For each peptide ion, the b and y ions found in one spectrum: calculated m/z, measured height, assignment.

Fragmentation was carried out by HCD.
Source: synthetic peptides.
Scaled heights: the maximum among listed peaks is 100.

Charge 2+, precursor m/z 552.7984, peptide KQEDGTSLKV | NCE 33
246.181	86 y2
257.161	14 b2
386.203	10 b3
501.230	14 b4
604.366	17 y6
659.299	10 b6
719.393	14 y7
746.332	41 b7
848.436	48 y8
859.416	100 b8
976.495	34 y9

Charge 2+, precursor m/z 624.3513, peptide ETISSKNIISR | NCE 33
175.119	18 y1
231.098	21 b2
262.151	13 y2
344.182	3 b3
365.732	4 y6^2
375.235	13 y3
409.248	8 y7^2
431.214	3 b4
452.764	30 y8^2
488.319	11 y4
509.306	34 y9^2
559.830	22 y10^2
602.362	44 y5
730.457	25 y6
817.489	41 y7
904.521	100 y8
1017.605	27 y9
1118.653	3 y10

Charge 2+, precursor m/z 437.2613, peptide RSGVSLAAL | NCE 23
132.102	35 y1
203.139	37 y2
274.176	3 y3
300.677	7 b6^2
336.195	45 b7^2
371.714	13 b8^2
400.230	2 b4
487.262	5 b5
600.346	33 b6
671.383	100 b7
742.421	70 b8

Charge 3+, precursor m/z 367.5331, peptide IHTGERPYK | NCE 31
147.113	62 y1
251.150	81 b2
310.176	22 y2
352.198	6 b3
375.201	23 y6^2
407.229	25 y3
425.725	84 y7^2
477.743	7 b8^2
494.254	35 y8^2
563.330	19 y4
692.373	22 y5
694.363	10 b6
749.394	100 y6
850.442	59 y7

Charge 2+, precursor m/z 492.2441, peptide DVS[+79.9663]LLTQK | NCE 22
147.113	10 y1
215.103	41 b2
275.171	4 y2
376.219	32 y3
382.101	9 b3
489.303	23 y4
495.185	5 b4
602.387	12 y5
608.269	4 b5
709.317	1 b6
769.386	100 y6

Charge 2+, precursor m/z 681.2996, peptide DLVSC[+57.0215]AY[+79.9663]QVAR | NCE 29
175.119	8 y1
229.118	54 b2
246.156	6 y2
328.187	13 b3
345.224	3 y3
415.219	3 b4
473.283	5 y4
474.194	18 y7^2
517.710	18 y8^2
567.244	7 y9^2
716.313	16 y5
787.350	27 y6
947.380	23 y7
1017.375	3 b8
1034.412	100 y8
1133.481	13 y9